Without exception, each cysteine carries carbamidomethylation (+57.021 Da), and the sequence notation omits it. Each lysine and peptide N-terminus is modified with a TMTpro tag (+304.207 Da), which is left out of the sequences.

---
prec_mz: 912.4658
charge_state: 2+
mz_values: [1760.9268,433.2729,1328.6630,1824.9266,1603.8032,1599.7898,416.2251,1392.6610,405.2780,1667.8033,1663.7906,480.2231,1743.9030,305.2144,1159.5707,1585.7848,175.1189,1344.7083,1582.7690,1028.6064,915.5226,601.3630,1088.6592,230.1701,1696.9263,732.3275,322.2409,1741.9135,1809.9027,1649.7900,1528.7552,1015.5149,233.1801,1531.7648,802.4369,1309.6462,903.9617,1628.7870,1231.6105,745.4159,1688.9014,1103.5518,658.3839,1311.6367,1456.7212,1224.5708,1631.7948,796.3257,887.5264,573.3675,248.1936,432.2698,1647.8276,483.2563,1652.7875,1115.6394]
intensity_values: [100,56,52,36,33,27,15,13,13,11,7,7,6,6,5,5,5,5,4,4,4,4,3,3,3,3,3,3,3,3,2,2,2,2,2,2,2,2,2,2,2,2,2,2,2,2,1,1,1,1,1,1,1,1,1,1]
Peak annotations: y1 at 175.12; y4 at 480.22; y7 at 796.33; b1 at 433.27; b3 at 601.36; b4 at 658.38; b5 at 745.42; b6 at 802.44; b7 at 915.52; b8 at 1028.61; b9 at 1115.64; b11 at 1344.71; y4-CH4SO at 416.23; y7-CH4SO at 732.33; y10-CH4SO at 1015.51; y12-CH4SO at 1159.57; b14-H2O at 1631.79; a1 at 405.28; a3 at 573.37; a7 at 887.53; int. PAGSGL at 483.26; cleaved tag at 305.21
First choice: QPAGSGLISNN[+0.9840]SAM[+15.9949]R
How sure: strong, 85%
Alternatives: QPAGSGLISN[+0.9840]NSAM[+15.9949]R (very weak, 10%)
Calculated mass: 1822.9168 Da | Precursor mass error: +0.1 ppm | Backbone bonds with an ion: 10 of 14 | Precursor neutral mass: 1822.917 Da | Residues whose order the peaks leave open: P2-A3, N10-N11, S12-M14

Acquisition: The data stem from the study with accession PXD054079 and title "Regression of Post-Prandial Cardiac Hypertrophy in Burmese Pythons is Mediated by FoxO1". Species: Python bivittatus. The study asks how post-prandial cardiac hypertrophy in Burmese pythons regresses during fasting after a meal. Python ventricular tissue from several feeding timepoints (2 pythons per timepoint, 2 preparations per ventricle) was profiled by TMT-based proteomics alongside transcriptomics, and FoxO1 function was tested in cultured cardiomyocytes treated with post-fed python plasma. Sample conditions: material: heart ventricle tissue; mixed: pooled feeding timepoints (TMT multiplex). Proteolytic enzyme: trypsin. The measurements were made on Q Exactive HF-X. Charge deconvolution was applied to those fragments whose charge was readable.